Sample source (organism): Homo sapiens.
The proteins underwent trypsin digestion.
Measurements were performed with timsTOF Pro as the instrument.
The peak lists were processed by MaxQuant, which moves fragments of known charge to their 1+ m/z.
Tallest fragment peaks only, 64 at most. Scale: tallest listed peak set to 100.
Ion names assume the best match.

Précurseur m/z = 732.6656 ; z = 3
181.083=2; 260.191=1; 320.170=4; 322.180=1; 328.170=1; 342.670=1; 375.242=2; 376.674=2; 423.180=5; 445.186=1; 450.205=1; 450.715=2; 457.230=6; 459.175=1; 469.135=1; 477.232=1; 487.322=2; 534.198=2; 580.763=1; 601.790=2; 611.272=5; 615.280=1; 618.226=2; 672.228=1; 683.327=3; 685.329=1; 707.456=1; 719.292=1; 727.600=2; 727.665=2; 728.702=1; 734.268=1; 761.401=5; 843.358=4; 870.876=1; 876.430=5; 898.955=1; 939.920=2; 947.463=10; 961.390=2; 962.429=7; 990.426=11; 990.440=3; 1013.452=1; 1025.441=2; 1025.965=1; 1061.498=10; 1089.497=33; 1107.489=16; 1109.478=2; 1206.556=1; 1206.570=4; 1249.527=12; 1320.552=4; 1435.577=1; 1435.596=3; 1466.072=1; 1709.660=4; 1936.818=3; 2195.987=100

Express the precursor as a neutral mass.
Evaluating 3 × (m/z − 1.00728) gives 2194.975 Da.

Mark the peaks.
y4 at 487.322, y6 at 761.401, y7 at 876.430, y8 at 947.463, y9 at 1107.489, y10 at 1206.556, b2 at 320.170, b3 at 457.230, b5 at 683.327, b6 at 843.358, b7 at 990.426, b8 at 1089.497, b9 at 1249.527, b10 at 1320.552, b11 at 1435.596, b13 at 1709.660, b15 at 1936.818, b16++ at 1025.441, a7 at 962.429, a8 at 1061.498, prec at 2195.987

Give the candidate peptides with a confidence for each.
YRHPEC[Carbamidomethyl]FVC[Carbamidomethyl]ADC[Carbamidomethyl]NLNLK - 99%